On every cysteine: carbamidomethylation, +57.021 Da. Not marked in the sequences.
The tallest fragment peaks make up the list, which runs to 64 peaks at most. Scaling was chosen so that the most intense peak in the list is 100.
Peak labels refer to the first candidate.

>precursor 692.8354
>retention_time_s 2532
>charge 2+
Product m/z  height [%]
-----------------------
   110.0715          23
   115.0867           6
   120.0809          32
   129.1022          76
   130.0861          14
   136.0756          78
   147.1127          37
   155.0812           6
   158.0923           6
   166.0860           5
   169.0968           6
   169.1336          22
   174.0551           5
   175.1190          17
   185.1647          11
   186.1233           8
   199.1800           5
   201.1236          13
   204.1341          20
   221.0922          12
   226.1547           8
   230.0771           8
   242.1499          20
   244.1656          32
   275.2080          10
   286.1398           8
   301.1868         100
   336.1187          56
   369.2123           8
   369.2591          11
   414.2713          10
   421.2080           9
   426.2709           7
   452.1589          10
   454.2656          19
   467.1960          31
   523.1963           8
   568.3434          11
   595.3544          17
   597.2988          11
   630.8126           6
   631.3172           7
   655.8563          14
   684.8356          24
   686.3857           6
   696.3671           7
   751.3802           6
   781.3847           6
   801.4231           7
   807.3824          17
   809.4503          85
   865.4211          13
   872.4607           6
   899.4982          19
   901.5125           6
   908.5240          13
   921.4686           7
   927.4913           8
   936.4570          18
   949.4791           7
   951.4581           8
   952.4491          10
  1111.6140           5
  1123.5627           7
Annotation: 147.1127 (y1 +K) | 204.1341 (y2 +G) | 301.1868 (y3 +P) | 414.2713 (y4 +I) | 751.3802 (y6 +W(kyn)M(ox)) | 865.4211 (y7 +N) | 936.4570 (y8 +A) | 221.0922 (b2 +YG) | 336.1187 (b3 +D) | 129.1022 (y1-H2O) | 130.0861 (y1-NH3) | 186.1233 (y2-H2O) | 801.4231 (y7-CH4SO) | 872.4607 (y8-CH4SO) | 286.1398 (int. GDL) | 452.1589 (int. NW(kyn)M(ox)) | 523.1963 (int. ANW(kyn)M(ox)) | 136.0756 (Imm-Y)
Best candidate: YGDLANW(kyn)M(ox)IPGK
Certainty: 90%
PTMs: oxidation to kynurenine on W7 and oxidation on M8
Formula: C62H93N15O19S
Theoretical neutral mass: 1383.6493 Da
Error: +5.0 ppm
Backbone bonds with an ion: 9 of 11
Residues whose order the peaks leave open: Y1-G2, W7-M8

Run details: Sample source (organism): Homo sapiens. Recorded for this sample: material: right atrium biopsy; clinical group: mitral valve regurgitation; fraction: 5. Proteolysis: trypsin. Setup: Q Exactive, HCD.